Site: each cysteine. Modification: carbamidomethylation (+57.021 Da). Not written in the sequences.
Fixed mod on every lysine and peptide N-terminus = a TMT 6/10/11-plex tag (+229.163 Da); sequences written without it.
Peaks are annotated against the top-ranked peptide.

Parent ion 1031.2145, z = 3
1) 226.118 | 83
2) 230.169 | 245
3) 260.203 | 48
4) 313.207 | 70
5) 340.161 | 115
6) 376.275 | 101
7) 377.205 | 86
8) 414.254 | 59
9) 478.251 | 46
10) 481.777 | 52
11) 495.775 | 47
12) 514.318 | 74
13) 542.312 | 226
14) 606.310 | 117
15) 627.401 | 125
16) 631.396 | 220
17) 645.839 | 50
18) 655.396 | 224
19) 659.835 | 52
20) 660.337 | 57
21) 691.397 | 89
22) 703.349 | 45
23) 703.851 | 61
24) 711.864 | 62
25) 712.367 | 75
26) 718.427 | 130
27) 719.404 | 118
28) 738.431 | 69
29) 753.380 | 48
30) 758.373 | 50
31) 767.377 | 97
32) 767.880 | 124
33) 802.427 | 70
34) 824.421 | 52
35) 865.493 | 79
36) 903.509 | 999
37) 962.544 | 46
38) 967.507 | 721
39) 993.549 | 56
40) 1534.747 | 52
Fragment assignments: 230.169 is intact tag, 340.161 is internal-PQN, 376.275 is y1, 495.775 is b4++, 631.396 is y4, 659.835 is b7++, 660.337 is b7++ isotope, 703.349 is b8++, 703.851 is b8++ isotope, 718.427 is y5, 758.373 is b9-H2O++, 767.377 is b9++, 767.880 is b9++ isotope, 865.493 is y6, 967.507 is y15++, 993.549 is y7
Proposed peptide: KENCPACSQLPQNIQFSPSAK - 99%
PTMs: only the fixed ones; Molecular formula: C125[13C]12H222N33[15N]3O40S2; Calculated mass: 3090.6199 Da; Precursor mass error: +0.6 ppm; Measured neutral mass: 3090.622 Da

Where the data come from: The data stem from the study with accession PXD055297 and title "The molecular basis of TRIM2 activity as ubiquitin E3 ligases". Species listed for the study: Homo sapiens and Mus musculus. Recorded for this sample: method: TMT isobaric labelling, high pH reversed-phase fractionation, nanoLC-MS/MS DDA; fraction: fraction 3. Peptides were produced with trypsin as the protease. The spectra were recorded with HCD fragmentation.